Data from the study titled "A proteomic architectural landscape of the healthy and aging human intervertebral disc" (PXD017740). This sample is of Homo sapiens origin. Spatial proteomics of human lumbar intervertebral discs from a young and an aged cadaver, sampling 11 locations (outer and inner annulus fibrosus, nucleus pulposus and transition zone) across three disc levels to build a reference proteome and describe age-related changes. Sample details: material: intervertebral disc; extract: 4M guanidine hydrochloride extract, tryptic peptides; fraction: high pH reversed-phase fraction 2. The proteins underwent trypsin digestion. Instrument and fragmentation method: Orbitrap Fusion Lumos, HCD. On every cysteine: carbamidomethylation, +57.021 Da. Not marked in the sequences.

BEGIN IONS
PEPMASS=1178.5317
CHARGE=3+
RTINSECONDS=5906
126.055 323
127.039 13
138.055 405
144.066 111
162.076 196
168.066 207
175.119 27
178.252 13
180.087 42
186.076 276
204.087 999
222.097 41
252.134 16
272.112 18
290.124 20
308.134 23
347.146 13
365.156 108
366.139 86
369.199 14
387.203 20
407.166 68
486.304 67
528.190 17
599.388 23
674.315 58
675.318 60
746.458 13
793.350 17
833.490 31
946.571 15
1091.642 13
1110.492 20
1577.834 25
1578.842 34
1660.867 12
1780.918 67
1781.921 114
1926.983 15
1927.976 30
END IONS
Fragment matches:
| m/z | ion |
|---|---|
| 138.055 | ox HexNAc fragment |
| 144.066 | ox HexNAc fragment |
| 168.066 | ox HexNAc-2H2O |
| 175.119 | y1 |
| 186.076 | ox HexNAc-H2O |
| 204.087 | ox HexNAc |
| 366.139 | ox HexHexNAc |
| 486.304 | y4 |
| 528.190 | ox Hex2HexNAc |
| 599.388 | y5 |
| 746.458 | y6 |
| 833.490 | y7 |
| 946.571 | y8 |
| 1577.834 | Y0 |
| 1578.842 | Y0 iso1 |
| 1780.918 | Y1 |
| 1781.921 | Y1 iso1 |
| 1926.983 | Y1+Fuc |
| 1927.976 | Y1+Fuc iso1 |
Peptide matches: {"MIENGSLSFLPTLR carrying about 1956 Da of N-glycan of unsettled composition": 0.90}